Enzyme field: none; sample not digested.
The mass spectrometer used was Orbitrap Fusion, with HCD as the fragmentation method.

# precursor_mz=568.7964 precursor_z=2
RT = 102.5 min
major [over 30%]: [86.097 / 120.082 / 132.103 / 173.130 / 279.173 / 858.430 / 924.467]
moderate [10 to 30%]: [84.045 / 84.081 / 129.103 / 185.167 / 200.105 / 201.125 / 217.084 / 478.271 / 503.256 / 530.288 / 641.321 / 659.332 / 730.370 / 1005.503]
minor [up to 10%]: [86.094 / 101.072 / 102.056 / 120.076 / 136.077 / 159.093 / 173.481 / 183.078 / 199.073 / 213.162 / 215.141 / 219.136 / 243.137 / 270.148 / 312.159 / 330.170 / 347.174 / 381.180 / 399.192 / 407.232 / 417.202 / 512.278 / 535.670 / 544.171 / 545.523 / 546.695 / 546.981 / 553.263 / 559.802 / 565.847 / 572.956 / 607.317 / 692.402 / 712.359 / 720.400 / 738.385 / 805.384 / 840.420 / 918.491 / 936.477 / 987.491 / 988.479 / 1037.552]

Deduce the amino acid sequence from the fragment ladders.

The precursor's neutral mass is 1135.578 Da, given m/z 568.7964 and charge 2+.

The y-ion series, read from the C-terminus, with a start of 19.018 (water plus a proton):
y1 132.103: +113.085 = L/I
y2 279.173: +147.070 = F
y3 407.232: +128.059 = Q
y4 478.271: +71.039 = A
y5 607.317: +129.046 = E
y6 720.400: +113.083 = L/I
y8 936.477: +216.077 = tentatively C + L/I, or D + T, or E + S, order unknown
Last y -> MH+ (whole peptide): 200.11 = tentatively L/I + S, or T + V, order unknown

Series: b; read from: N-terminus; start: a proton (1.007):
b2 201.125: +200.118 = tentatively L/I + S, or T + V, order unknown
b4 417.202: +216.077 = tentatively C + L/I, or D + T, or E + S, order unknown
b5 530.288: +113.086 = L/I
b6 659.332: +129.044 = E
b7 730.370: +71.038 = A
b8 858.430: +128.060 = Q
b9 1005.503: +147.073 = F
MH+ minus water minus the last b ion: 113.07 = L/I

Reading, N- to C-terminus: <gap 200.118><gap 216.077>LEAQFL (unresolved stretches are given as masses). Any L could be I.

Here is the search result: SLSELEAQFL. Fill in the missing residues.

SL accounts for the 200.118 gap (calc. 200.116).
SE accounts for the 216.077 gap (calc. 216.075).
Whole peptide: calculated 1135.576 Da, measured 1135.578.

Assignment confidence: very strong, 99%
Peak identities: 84.05 imm(E-H2O); 86.10 imm(L/I); 101.07 imm(Q); 102.06 imm(E); 120.08 imm(F); 132.10 y1; 173.13 a2; 199.07 int SE-H2O; 200.11 int AQ; 201.13 b2; 215.14 int EL-CO; 217.08 int SE; 243.14 int EL; 270.15 b3-H2O; 279.17 y2; 312.16 int LSE-H2O; 330.17 int LSE; 347.17 int AQF; 399.19 b4-H2O; 407.23 y3; 417.20 b4; 478.27 y4; 512.28 b5-H2O; 530.29 b5; 607.32 y5; 641.32 b6-H2O; 659.33 b6; 712.36 b7-H2O; 720.40 y6; 730.37 b7; 840.42 b8-H2O; 858.43 b8; 936.48 y8; 987.49 b9-H2O; 988.48 b9-NH3; 1005.50 b9